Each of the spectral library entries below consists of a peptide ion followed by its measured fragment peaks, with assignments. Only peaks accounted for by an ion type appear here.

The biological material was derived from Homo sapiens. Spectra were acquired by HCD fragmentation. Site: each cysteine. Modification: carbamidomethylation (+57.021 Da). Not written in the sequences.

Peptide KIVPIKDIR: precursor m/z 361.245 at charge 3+
169.135 1 int VP-CO
175.121 14 y1
185.167 11 int IV-CO
197.130 2 int VP
201.125 4 int DI-CO
211.146 2 b4-NH3++
213.162 2 int IV
225.162 12 b2-NH3
229.121 1 int DI
242.187 1 b2
257.655 5 y4-NH3++
270.197 1 y2-H2O
271.179 4 y2-NH3
288.206 100 y2
323.247 2 b3-H2O
324.231 20 b3-NH3
339.243 1 int PIK
341.258 6 b3
355.569 5 prec-NH3+++
371.238 22 y6++
389.251 1 b7-NH3++
403.234 14 y3
420.772 5 y7++
421.285 10 b4-NH3
438.312 2 b4
454.271 9 int PIKD
470.302 2 int IKDI
531.330 24 y4
534.372 2 b5-NH3
644.416 6 y5
741.471 23 y6
ID confidence: 0.99

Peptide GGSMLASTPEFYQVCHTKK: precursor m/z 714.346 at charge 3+
101.071 7 immonium Q
104.053 26 immonium M
120.081 10 immonium F
129.102 8 y1-H2O
136.076 19 immonium Y
147.113 7 y1
184.072 8 b3-H2O
191.085 7 int SM-CO
202.082 35 b3
217.137 12 int ML-CO
219.080 9 int SM
227.102 10 int PE
239.114 21 int HT
245.131 7 int ML
305.128 7 a4
315.112 19 b4-H2O
333.124 16 b4
374.170 7 int PEF
418.212 20 a5
428.197 13 b5-H2O
446.205 11 b5
499.233 9 b6-H2O
670.326 8 y10++
673.347 15 y5
710.344 9 y11-NH3++
718.854 91 y11++
760.368 7 y12-H2O++
760.867 8 y12-NH3++
769.374 20 y12++
769.880 23 y12++ M+1
772.414 9 y6
803.882 9 y13-H2O++
812.894 41 y13++
813.393 51 y13++ M+1
839.400 14 y14-H2O++
848.411 100 y14++
900.475 11 y7
904.952 42 y15++
1063.544 17 y8
1210.593 9 y9
1436.702 20 y11
ID confidence: 0.99